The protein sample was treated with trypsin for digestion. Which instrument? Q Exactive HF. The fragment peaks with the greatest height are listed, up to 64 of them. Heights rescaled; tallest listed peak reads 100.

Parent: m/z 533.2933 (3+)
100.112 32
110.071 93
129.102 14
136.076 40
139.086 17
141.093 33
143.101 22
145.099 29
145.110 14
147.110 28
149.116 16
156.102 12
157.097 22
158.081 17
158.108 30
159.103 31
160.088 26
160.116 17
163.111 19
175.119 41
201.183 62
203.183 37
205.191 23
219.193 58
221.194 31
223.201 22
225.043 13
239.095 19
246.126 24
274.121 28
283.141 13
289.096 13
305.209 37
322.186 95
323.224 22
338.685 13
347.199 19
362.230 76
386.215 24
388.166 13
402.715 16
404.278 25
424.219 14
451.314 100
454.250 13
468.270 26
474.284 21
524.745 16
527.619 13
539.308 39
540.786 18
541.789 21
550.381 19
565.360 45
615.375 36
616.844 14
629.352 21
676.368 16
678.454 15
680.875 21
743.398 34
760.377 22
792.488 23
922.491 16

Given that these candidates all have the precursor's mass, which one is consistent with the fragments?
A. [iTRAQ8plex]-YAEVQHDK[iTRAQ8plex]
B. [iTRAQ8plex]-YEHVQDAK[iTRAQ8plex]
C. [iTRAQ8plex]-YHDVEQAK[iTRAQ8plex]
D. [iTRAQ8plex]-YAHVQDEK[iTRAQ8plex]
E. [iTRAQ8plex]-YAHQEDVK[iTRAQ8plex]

E, namely [iTRAQ8plex]-YAHQEDVK[iTRAQ8plex].

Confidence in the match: confident, 98%
Interpreted peaks: 451.314 -> y1 | 550.381 -> y2 | 468.270 -> b1 | 539.308 -> b2 | 676.368 -> b3 | 338.685 -> b3^2+ | 402.715 -> b4^2+ | 524.745 -> b6^2+ | 527.619 -> parent-17^3+ | 110.071 -> immonium H | 136.076 -> immonium Y | 305.209 -> whole tag